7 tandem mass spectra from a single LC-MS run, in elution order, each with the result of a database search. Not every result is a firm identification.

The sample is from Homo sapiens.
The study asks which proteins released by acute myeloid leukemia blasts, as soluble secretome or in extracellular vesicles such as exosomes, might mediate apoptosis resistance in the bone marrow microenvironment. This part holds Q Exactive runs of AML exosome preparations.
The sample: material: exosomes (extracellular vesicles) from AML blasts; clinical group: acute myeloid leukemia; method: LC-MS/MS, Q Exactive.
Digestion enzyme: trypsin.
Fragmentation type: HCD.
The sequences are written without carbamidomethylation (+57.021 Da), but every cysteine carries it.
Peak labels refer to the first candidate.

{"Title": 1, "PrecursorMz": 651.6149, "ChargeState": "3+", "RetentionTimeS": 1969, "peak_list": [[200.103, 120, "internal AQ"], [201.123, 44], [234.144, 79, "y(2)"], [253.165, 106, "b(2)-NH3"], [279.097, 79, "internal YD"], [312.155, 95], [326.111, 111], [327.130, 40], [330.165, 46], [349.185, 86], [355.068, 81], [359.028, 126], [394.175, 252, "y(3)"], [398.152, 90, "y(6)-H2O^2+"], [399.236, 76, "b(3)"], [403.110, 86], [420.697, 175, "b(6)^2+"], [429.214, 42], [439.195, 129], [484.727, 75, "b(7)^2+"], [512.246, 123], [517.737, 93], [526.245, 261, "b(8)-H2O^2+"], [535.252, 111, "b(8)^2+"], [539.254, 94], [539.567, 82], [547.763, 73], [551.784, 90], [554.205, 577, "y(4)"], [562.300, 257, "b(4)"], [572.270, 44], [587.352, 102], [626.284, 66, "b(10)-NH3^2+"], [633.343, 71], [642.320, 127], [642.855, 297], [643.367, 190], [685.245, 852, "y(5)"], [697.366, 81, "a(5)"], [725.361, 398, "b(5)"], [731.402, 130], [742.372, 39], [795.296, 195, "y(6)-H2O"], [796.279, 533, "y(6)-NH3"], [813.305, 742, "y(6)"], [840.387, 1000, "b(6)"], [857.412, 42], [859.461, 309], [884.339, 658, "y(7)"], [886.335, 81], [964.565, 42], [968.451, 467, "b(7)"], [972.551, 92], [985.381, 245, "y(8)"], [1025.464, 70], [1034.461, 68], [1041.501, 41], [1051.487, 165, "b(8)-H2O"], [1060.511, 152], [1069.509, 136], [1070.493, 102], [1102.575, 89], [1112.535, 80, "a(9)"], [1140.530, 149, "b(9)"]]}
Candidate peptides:
1. LREYYDQTAQMCCSK | almost certain

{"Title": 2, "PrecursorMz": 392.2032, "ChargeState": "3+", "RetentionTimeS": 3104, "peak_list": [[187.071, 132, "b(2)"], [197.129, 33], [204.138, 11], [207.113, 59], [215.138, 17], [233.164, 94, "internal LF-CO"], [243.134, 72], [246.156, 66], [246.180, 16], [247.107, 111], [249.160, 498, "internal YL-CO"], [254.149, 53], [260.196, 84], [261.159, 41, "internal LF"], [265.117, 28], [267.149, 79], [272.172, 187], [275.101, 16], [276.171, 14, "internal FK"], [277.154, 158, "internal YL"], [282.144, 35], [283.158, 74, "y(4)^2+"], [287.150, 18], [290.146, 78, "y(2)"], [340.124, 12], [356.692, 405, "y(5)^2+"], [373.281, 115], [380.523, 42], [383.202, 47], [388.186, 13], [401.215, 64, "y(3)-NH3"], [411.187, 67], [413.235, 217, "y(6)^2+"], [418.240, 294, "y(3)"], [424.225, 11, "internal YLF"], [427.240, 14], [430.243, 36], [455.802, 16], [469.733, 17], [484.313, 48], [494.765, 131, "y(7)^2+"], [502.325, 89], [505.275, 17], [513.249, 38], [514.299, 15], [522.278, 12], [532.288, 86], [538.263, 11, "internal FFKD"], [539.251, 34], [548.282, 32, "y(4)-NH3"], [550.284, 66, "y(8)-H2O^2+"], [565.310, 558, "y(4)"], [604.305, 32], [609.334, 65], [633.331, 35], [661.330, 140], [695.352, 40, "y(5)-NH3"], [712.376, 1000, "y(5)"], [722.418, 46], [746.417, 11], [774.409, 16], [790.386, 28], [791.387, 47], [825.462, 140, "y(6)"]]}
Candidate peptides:
1. GEYLFFKDR | almost certain

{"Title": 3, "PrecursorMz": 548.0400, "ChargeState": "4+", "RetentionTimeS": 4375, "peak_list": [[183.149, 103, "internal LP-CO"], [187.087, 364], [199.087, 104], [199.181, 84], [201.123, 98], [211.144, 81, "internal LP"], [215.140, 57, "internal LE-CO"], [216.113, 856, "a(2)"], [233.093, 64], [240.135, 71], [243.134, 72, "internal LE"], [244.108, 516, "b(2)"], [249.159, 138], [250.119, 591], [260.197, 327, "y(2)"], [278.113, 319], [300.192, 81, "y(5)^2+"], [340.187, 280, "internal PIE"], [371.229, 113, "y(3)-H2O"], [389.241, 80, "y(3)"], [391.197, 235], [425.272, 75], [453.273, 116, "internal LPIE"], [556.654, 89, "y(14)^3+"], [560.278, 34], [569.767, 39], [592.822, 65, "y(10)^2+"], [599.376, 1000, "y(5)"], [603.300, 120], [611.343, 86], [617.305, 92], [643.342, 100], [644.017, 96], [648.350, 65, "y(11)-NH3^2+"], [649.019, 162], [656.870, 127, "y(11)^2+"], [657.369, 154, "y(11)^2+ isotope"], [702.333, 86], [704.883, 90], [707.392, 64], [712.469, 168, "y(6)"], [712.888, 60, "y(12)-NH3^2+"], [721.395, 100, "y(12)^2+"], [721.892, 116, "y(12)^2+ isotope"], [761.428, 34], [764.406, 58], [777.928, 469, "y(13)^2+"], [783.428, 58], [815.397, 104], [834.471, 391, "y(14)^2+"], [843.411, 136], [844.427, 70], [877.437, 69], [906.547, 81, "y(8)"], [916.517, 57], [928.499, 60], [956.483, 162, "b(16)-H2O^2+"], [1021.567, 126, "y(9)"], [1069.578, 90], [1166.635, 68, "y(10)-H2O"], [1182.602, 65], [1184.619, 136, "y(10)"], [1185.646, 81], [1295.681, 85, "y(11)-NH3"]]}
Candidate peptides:
1. GWN(deam)YILEKYDGHLPIEIK | more likely than not
2. GWNYILEKYDGHLPIEIK as its M+1 isotope | less likely
The 1 Da shift has two readings: isotope or deamidation.

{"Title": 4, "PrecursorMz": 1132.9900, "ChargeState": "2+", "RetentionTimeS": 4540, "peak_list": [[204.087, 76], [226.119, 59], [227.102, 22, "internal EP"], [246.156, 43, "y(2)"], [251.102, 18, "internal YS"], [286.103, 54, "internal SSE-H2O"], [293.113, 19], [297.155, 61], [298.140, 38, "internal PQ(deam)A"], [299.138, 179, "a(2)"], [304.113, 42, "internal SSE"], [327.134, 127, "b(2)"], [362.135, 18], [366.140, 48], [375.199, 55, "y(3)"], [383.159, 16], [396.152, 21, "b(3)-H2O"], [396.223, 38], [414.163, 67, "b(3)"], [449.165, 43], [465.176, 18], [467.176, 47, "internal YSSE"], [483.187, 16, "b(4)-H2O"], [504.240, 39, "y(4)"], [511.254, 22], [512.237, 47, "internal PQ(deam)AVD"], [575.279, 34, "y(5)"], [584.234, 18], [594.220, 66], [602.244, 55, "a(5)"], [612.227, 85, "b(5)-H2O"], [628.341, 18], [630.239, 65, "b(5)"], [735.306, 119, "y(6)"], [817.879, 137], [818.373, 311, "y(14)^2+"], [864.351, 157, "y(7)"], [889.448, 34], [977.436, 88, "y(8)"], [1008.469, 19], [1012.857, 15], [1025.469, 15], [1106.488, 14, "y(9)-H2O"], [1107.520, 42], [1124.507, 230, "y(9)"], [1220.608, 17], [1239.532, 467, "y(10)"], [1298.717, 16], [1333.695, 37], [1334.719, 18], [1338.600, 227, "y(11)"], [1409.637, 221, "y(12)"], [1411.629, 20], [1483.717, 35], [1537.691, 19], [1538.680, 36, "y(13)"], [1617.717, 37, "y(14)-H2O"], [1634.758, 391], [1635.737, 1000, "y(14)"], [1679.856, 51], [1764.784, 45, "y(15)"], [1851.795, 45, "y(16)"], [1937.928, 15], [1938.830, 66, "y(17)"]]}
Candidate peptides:
1. YYSSEPQ(deam)AVDFLECAEEAR | almost certain

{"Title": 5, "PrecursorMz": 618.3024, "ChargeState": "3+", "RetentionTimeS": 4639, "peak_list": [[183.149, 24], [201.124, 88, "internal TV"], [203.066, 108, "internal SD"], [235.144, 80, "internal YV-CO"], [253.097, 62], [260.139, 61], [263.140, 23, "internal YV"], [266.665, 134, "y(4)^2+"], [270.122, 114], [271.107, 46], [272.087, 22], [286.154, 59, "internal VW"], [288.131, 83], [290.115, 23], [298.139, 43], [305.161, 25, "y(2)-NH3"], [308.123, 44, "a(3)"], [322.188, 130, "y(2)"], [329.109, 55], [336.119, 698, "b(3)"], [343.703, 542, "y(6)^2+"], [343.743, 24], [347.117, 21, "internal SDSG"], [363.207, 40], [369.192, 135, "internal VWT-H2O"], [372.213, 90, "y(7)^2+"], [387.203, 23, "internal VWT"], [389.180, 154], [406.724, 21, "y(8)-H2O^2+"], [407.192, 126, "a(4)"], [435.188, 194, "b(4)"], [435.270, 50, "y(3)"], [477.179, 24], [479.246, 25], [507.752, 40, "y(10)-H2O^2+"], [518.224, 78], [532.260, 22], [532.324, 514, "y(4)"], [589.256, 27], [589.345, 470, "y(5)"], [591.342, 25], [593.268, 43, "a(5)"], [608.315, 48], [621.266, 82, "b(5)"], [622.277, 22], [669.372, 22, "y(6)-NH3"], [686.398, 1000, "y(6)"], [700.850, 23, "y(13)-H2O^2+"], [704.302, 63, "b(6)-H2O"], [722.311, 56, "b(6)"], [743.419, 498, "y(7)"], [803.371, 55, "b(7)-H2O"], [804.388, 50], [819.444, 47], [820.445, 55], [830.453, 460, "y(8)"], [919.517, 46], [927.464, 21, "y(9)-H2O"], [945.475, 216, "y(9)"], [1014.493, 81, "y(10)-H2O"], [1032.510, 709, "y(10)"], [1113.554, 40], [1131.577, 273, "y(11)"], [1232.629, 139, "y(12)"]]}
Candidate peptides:
1. GDYVWTVSDSGPGPLFR | almost certain

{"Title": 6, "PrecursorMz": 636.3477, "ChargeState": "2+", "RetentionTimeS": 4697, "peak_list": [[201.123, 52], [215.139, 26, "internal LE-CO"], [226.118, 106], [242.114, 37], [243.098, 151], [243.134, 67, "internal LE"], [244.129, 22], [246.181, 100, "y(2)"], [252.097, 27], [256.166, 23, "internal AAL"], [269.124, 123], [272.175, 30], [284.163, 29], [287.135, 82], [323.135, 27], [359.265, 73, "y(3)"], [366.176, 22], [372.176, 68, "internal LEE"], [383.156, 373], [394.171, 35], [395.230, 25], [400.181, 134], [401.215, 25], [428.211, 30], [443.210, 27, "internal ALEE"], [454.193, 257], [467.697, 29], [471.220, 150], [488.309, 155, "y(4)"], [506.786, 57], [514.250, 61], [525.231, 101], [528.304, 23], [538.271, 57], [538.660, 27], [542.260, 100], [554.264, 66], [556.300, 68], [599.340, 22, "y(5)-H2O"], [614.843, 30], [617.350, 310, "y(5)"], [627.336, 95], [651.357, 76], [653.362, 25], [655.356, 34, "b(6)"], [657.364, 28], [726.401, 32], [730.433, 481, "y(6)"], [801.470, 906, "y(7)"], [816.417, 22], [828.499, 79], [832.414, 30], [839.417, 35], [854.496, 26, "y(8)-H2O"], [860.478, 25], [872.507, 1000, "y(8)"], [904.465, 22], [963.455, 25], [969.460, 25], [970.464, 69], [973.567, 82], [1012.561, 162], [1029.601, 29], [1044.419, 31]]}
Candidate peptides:
1. (carb)-AERAALEELVK | almost certain

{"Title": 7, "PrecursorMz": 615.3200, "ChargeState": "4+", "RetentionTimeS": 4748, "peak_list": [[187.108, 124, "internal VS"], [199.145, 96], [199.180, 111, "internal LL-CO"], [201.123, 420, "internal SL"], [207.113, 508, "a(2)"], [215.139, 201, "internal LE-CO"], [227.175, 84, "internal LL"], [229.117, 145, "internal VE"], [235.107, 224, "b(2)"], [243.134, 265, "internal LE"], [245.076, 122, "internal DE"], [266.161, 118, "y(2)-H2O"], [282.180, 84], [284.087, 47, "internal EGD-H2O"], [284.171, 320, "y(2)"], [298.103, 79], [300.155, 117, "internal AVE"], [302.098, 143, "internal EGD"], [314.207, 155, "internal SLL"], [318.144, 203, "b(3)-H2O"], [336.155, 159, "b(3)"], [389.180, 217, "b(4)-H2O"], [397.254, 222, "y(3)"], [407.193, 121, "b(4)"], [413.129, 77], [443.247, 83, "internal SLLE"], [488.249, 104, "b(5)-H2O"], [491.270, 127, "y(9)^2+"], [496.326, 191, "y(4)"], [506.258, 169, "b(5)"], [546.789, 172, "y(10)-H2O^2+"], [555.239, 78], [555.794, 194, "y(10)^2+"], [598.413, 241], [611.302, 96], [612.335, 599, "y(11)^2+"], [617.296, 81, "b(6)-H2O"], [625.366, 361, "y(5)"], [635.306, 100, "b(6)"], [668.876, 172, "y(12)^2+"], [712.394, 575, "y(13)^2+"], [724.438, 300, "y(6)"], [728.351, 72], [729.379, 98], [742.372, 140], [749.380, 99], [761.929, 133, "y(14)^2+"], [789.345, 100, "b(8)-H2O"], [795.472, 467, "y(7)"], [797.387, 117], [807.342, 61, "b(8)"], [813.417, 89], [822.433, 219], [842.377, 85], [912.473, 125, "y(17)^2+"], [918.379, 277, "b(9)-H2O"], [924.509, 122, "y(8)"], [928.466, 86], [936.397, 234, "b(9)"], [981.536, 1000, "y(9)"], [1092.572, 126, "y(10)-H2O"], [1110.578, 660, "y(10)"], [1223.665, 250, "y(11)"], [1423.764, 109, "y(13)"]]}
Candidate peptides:
1. AYTAVEGDEVSLLEGEAVEVIHK | almost certain